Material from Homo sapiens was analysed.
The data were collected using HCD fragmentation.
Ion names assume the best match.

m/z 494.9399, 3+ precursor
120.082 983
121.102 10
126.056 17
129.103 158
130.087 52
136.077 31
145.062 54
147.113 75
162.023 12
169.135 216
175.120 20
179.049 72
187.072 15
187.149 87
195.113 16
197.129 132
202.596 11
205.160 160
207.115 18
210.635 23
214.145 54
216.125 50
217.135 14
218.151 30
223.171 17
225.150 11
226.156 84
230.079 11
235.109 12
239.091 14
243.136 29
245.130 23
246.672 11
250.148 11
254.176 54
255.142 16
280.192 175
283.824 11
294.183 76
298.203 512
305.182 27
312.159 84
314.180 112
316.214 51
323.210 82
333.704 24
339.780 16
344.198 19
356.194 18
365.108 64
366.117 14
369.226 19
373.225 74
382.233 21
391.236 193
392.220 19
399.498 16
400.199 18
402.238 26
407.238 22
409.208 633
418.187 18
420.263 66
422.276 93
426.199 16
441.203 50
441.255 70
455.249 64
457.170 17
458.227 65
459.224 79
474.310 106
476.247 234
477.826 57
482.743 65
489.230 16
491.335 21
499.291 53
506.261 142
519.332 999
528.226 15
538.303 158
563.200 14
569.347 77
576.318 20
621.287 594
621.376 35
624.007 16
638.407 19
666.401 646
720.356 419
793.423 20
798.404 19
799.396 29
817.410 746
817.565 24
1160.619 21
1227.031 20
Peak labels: 147.113 = y1 +K, 218.151 = y2 +A, 305.182 = y3 +S, 392.220 = y4 +S, 506.261 = y5 +N, 621.287 = y6 +D, 720.356 = y7 +V, 817.410 = y8 +P, 409.208 = y8^2+, 482.743 = y9^2+ +F, 226.156 = b2 +KP, 323.210 = b3 +P, 420.263 = b4 +P, 210.635 = b4^2+, 519.332 = b5 +V, 666.401 = b6 +F, 333.704 = b6^2+, 382.233 = b7^2+ +P, 129.103 = y1-H2O, 130.087 = y1-NH3, 489.230 = y5-NH3, 799.396 = y8-H2O, 400.199 = y8-H2O^2+, 373.225 = b7-H2O^2+, 1160.619 = b11-H2O, 491.335 = a5, 638.407 = a6, 169.135 = internal-PV-CO, 195.113 = internal-PP, 197.129 = internal-PV, 217.135 = internal-FP-CO, 230.079 = internal-DN, 245.130 = internal-FP, 294.183 = internal-PPV, 312.159 = internal-PVD, 344.198 = internal-PVF, 391.236 = internal-PPPV, 426.199 = internal-PVDN, 441.255 = internal-PPVF, 459.224 = internal-FPVD, 538.303 = internal-PPPVF, 120.082 = Imm-F
Ranking:
1) KPPPVFPVDNSSAK, firm, 99%
Elemental formula: C68H107N17O20; Mass error: +6.8 ppm; Bond coverage: 12 of 13; Taxon: Homo sapiens; Precursor neutral mass: 1481.798 Da